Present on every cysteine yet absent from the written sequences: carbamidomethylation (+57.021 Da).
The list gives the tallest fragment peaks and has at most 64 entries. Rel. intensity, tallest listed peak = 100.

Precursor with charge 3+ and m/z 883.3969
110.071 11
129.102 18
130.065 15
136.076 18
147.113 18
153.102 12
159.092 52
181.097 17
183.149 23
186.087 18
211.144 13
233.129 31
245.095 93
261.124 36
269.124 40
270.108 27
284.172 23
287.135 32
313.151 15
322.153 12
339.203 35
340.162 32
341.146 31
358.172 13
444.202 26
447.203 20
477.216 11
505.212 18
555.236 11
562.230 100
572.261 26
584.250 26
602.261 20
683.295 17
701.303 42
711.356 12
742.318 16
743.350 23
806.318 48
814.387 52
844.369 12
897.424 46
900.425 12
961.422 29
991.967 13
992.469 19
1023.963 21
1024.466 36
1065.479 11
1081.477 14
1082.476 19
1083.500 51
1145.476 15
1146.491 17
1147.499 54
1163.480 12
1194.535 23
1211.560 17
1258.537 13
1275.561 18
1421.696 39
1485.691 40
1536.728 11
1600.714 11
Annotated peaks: 562.230: internal-PYWD | 245.095: internal-PM[+15.9949] | 1147.499: y(8) | 159.092: immonium W | 814.387: y(6) | 1083.500: y(8)-CH4SO | 806.318: internal-PM[+15.9949]PYWD | 897.424: y(7)-CH4SO | 701.303: y(5) | 269.124: b(3)-H2O | 1485.691: y(11) | 1421.696: y(11)-CH4SO | 1024.466: y(15)++ isotope | 261.124: internal-PY | 339.203: internal-PLQ | 287.135: b(3) | 340.162: b(4)-H2O | 233.129: internal-PY-CO | 341.146: b(4)-NH3 | 961.422: y(7) | 270.108: b(3)-NH3 | 584.250: b(6)-H2O | 572.261: y(4) | 444.202: y(3) | 284.172: y(2) | 183.149: internal-PL-CO | 743.350: y(11)++ | 1023.963: y(15)++ | 602.261: b(6) | 447.203: internal-PYW | 992.469: y(15)-CH4SO++ isotope | 505.212: internal-PM[+15.9949]PY | 129.102: y(1)-H2O | 186.087: b(2) | 147.113: y(1) | 136.076: immonium Y | 1275.561: y(9) | 683.295: y(5)-H2O | 1211.560: y(9)-CH4SO | 1145.476: b(10)-H2O | 211.144: internal-PL | 1258.537: y(9)-NH3 | 358.172: b(4) | 991.967: y(15)-CH4SO++ | 1163.480: b(10) | 844.369: b(8)-H2O | 711.356: y(11)-CH4SO++ | 1600.714: y(12) | 1536.728: y(12)-CH4SO | 555.236: y(4)-NH3 | 110.071: immonium H
Matches:
  QGTAPM[+15.9949]PYWDPLQWM[+15.9949]IEQCHK | 0.99
Modifications: oxidation on M6 and oxidation on M15
Precursor error: +1.2 ppm
Matched intensity: 88%
Bonds covered: 15 of 20
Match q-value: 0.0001
Order not shown by the fragments: Q1-G2, P5-M6, P7-W9, P11-L12

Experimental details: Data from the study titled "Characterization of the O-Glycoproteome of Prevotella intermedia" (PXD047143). Organism(s): Prevotella intermedia ATCC 25611 = DSM 20706. Sample conditions: strain: ATCC 25611. Digest: trypsin. The data come from Orbitrap Fusion Lumos.